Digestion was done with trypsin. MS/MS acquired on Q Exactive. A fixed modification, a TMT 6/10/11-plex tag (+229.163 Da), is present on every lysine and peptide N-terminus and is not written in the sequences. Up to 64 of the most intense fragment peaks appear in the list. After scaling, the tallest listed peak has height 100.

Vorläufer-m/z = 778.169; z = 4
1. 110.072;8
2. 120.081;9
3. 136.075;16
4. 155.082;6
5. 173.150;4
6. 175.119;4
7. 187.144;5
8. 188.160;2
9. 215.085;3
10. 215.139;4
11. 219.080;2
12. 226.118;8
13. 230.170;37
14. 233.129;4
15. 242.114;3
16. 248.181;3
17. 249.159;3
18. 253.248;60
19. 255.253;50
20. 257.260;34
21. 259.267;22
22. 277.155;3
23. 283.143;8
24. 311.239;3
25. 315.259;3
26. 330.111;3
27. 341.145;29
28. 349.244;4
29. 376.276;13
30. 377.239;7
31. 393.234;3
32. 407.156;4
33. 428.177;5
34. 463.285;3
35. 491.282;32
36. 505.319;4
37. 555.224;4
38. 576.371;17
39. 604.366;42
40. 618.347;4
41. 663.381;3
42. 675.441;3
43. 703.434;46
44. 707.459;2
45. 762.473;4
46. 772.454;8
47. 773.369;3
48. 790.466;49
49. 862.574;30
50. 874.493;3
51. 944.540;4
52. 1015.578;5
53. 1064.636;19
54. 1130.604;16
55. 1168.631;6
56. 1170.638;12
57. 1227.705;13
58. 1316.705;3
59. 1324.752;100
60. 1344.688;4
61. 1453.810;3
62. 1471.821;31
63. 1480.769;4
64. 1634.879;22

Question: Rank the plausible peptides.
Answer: FNIVSPGADMTIYFPYSDKEK (confidence 99%)

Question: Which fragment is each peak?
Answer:
1324.752 y7
790.466 b5
703.434 b4
604.366 b3
230.170 intact tag
491.282 b2
1471.821 y8
862.574 y3
341.145 internal PGAD
1634.879 y9
1064.636 y5
576.371 a3
136.075 imm(Y)
1130.604 b9
376.276 y1
1227.705 y6
120.081 imm(F)
226.118 internal PGA
772.454 b5-H2O
377.239 b1
155.082 internal PG
1015.578 b8
187.144 internal TI-CO
215.139 internal TI
762.473 a5
505.319 y2
1344.688 b11-H2O
944.540 b7
349.244 a1
463.285 a2
242.114 internal SPG
675.441 a4
249.159 internal IY-CO
1453.810 y8-H2O
277.155 internal IY
874.493 y10++

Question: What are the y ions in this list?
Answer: y1, y2, y3, y5, y6, y7, y8, y9 and y10.